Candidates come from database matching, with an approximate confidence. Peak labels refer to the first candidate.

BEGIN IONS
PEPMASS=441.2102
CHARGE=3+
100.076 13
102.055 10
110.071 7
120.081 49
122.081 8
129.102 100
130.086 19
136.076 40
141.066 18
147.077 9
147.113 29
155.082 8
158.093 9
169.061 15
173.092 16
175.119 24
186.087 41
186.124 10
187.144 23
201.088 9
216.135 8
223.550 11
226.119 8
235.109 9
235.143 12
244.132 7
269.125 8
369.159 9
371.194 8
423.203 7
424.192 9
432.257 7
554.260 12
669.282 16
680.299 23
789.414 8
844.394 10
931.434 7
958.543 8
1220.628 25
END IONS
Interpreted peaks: 129.102 -> y1-H2O | 120.081 -> imm. F | 136.076 -> imm. Y | 147.113 -> y1 | 130.086 -> y1-NH3 | 844.394 -> y7 | 235.109 -> a2 | 110.071 -> imm. H | 931.434 -> y8
Proposed sequence: FDKSPNHDYAK (0.90)
Molecular formula: C59H84N16O19
Calculated mass: 1320.6099 Da
Explained intensity: 40%
Bonds covered: 3 of 10
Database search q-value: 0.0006
From protein: Cysteine--tRNA ligase (YNL247W, P53852)
Protein positions: 298-308
Residues whose order the peaks leave open: F1-K3, P5-A10

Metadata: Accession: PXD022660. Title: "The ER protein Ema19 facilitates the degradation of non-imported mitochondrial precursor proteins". The study's record names Chlamydomonas reinhardtii and Saccharomyces cerevisiae. Sample details: material: cell lysate; medium: full medium with 2% glucose; extract: GFP-Trap co-immunoprecipitation, on-bead tryptic digest. enzyme=trypsin. The measurements were made on Q Exactive HF. Multiply charged fragments may be listed at their singly charged m/z, since the data were charge-deconvoluted.